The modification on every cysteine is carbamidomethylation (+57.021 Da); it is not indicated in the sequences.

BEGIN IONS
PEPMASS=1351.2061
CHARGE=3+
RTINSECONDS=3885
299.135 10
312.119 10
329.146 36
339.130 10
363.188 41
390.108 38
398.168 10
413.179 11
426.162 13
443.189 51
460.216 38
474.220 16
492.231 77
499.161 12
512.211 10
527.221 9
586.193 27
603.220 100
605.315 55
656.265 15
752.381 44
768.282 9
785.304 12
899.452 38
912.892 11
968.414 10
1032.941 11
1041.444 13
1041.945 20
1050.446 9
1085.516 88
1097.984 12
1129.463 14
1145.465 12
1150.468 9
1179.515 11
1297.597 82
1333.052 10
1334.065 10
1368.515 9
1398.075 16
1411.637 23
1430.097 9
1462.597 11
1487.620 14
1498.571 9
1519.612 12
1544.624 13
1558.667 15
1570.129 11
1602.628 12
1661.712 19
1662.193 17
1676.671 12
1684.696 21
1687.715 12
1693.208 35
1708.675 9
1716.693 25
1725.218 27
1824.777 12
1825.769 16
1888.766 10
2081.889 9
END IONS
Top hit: NVDNCPNSNNEECM[+15.9949]YLEQHEM[+15.9949]NPDGEFFIEDTK [very high]
Molecular formula: C166H243N45O66S4 | Matched intensity: 70% | Organism: Entamoeba histolytica | Neutral mass: 4050.596 Da
Assignments:
| m/z | ion |
|---|---|
| 299.135 | int(PNS) |
| 312.119 | b3-17 |
| 329.146 | b3 |
| 363.188 | y3 |
| 390.108 | int(DNC) |
| 413.179 | int(PNSN) |
| 426.162 | b4-17 |
| 443.189 | b4 |
| 474.220 | y4-18 |
| 492.231 | y4 |
| 527.221 | int(PNSNN) |
| 586.193 | b5-17 |
| 603.220 | b5 |
| 605.315 | y5 |
| 656.265 | int(PNSNNE) |
| 752.381 | y6 |
| 899.452 | y7 |
| 912.892 | y15^2+ |
| 968.414 | y16-17^2+ |
| 1041.444 | y17^2+ |
| 1041.945 | y17^2+ isotope |
| 1085.516 | y9 |
| 1097.984 | y18^2+ |
| 1179.515 | y19^2+ |
| 1297.597 | y11 |
| 1333.052 | y21^2+ |
| 1411.637 | y12 |
| 1558.667 | y13 |
| 1676.671 | y27^2+ |
| 1687.715 | y14 |
| 1716.693 | y28-17^2+ |
| 1824.777 | y15 |
| 1825.769 | y15 isotope |
| 2081.889 | y17 |

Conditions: Sample source (organism): Entamoeba histolytica HM-1:IMSS. Experimental condition: strain: HM-1:IMSS; material: trophozoites; genotype: empty vector (pEhEx-HA mock); treatment: DSP crosslinking; medium: BIS medium; extract: anti-HA co-immunoprecipitation eluate. The enzyme used for digestion was trypsin. MS instrument: Orbitrap Fusion Lumos.